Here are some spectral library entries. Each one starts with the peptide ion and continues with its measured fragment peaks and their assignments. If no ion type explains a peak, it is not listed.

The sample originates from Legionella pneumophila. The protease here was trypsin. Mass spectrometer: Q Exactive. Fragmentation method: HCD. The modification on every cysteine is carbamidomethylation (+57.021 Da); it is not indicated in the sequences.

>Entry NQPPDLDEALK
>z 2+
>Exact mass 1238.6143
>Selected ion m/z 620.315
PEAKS
  (997.520,999) [y9]
  (499.263,699) [y9(2+)]
  (226.082,417) [b2-17]
  (243.109,391) [b2]
  (900.467,369) [y8]
  (147.113,145) [y1]
  (538.251,108) [PPDLD internal]
  (450.737,101) [y8(2+)]
  (803.415,90) [y7]
  (688.387,90) [y6]
  (129.102,84) [y1-18]
  (460.277,64) [y4]
  (340.161,62) [b3]
  (667.293,53) [PPDLDE internal]
  (979.504,51) [y9-18]
  (575.304,47) [y5]
  (331.234,47) [y3]
  (130.086,47) [y1-17]
  (260.197,42) [y2]
  (215.114,37) [a2]
  (225.098,33) [b2-18]
  (310.140,31) [PPD internal]
  (423.223,31) [PPDL internal]
  (554.289,28) [y10-18(2+)]
  (882.457,22) [y8-18]
  (641.277,21) [PDLDEA internal]
  (213.087,20) [PD internal]
  (101.071,18) [imm. Q]
  (441.195,15) [PDLD internal]
  (102.055,12) [imm. E]
$$$$
ID confidence: near certain

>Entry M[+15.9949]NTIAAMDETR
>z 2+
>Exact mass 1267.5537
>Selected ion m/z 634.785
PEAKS
  (793.351,999) [y7]
  (262.085,505) [b2]
  (906.435,473) [y8]
  (722.314,413) [y6]
  (363.133,255) [b3]
  (1007.482,248) [y9]
  (345.122,242) [b3-18]
  (651.276,160) [y5]
  (276.166,158) [y2]
  (245.059,120) [b2-17]
  (405.209,116) [y3]
  (989.472,106) [y9-18]
  (520.236,96) [y4]
  (198.087,92) [b2-64]
  (458.207,70) [b4-18]
  (175.119,68) [y1]
  (1121.525,65) [y10]
  (299.135,62) [b3-64]
  (197.128,49) [TI-18 internal]
  (346.107,39) [b3-17]
  (185.128,37) [IA internal]
  (448.222,34) [a4]
  (388.186,34) [y3-17]
  (157.133,30) [IA-28 internal]
  (215.139,28) [TI internal]
  (476.217,28) [b4]
  (187.144,28) [TI-28 internal]
  (245.076,23) [DE internal]
  (530.227,21) [b5-17]
  (547.256,18) [b5]
  (244.075,17) [b2-18]
  (216.098,16) [NT internal]
  (495.240,16) [y9-18(2+)]
  (1104.497,16) [y10-17]
$$$$
ID confidence: near certain

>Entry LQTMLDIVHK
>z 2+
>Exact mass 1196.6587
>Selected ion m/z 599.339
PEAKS
  (956.523,999) [y8]
  (242.150,723) [b2]
  (284.171,535) [y2]
  (225.123,352) [b2-17]
  (724.435,279) [y6]
  (855.476,253) [y7]
  (266.161,241) [y2-18]
  (611.351,214) [y5]
  (110.072,213) [imm. H]
  (383.240,198) [y3]
  (343.197,173) [b3]
  (147.113,161) [y1]
  (496.324,155) [y4]
  (533.789,148) [y9-18(2+)]
  (129.102,108) [y1-18]
  (325.187,100) [b3-18]
  (938.514,93) [y8-18]
  (233.095,82) [TM internal]
  (1067.556,82) [y9-17]
  (461.206,82) [TMLD internal]
  (534.284,76) [y9-17(2+)]
  (328.169,75) [TML-18 internal]
  (215.085,73) [TM-18 internal]
  (130.086,71) [y1-17]
  (237.134,70) [VH internal]
  (214.155,64) [a2]
  (205.101,52) [TM-28 internal]
  (104.053,51) [imm. M]
  (346.179,47) [TML internal]
  (326.171,45) [b3-17]
  (185.165,44) [IV-28 internal]
  (590.331,41) [parent-18(2+)]
  (101.071,39) [imm. Q]
  (230.114,38) [QT internal]
  (212.103,37) [QT-18 internal]
  (213.160,37) [IV internal]
  (469.760,35) [y8-18(2+)]
  (315.203,32) [a3]
  (456.228,29) [b4-18]
  (365.229,28) [y3-18]
  (350.218,25) [IVH internal]
  (706.424,25) [y6-18]
  (478.766,25) [y8(2+)]
  (465.246,24) [DIVH internal]
  (360.158,23) [MLD internal]
  (837.465,23) [y7-18]
  (593.340,22) [y5-18]
$$$$
ID confidence: near certain